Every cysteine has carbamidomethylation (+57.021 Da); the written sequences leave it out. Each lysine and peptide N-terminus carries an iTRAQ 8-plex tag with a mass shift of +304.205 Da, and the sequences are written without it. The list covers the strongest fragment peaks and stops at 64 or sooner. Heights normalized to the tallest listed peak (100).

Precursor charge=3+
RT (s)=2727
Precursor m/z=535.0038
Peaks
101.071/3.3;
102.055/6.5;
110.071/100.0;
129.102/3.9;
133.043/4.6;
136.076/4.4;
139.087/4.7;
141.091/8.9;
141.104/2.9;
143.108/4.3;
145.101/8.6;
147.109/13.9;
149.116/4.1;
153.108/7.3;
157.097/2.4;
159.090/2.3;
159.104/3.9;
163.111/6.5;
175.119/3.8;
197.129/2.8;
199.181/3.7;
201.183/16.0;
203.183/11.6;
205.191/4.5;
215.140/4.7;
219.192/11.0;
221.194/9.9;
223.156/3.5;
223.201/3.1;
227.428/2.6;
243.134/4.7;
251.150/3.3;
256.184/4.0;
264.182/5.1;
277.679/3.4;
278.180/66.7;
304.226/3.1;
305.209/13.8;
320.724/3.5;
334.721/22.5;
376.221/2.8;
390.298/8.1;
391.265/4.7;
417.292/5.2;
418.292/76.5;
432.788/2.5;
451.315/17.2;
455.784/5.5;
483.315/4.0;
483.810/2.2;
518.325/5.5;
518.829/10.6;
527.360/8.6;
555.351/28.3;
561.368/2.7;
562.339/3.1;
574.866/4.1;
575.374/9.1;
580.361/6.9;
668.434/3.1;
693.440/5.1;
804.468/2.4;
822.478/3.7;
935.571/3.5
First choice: LHIIELEK
Probability correct: 0.80
Other candidates: IHLLELEK (prob. 0.20)
The I/L forms fit the peaks equally well.
Observed mass: 1601.990 Da
Peaks accounted for (top candidate): imm E = 102.055, imm H = 110.071, HI-CO internal = 223.156, IE internal = 243.134, HI internal = 251.150, b_2^2+ = 278.180, intact tag = 305.209, b_3^2+ = 334.721, a_1 = 390.298, b_4^2+ = 391.265, b_1 = 418.292, y_1 = 451.315, b_5^2+ = 455.784, a_2 = 527.360, b_2 = 555.351, y_2 = 580.361, b_3 = 668.434, y_3 = 693.440, y_4-H2O = 804.468, y_4 = 822.478, y_5 = 935.571

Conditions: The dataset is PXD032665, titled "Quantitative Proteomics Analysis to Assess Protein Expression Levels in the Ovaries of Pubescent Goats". Sampled organism(s): Capra hircus. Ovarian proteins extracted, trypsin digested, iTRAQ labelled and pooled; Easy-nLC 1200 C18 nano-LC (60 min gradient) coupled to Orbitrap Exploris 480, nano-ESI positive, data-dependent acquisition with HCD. Sample conditions: strain: Anhui white goat; material: ovary; itraq mix: prepubertal and pubertal ovaries. Digestion was done with trypsin.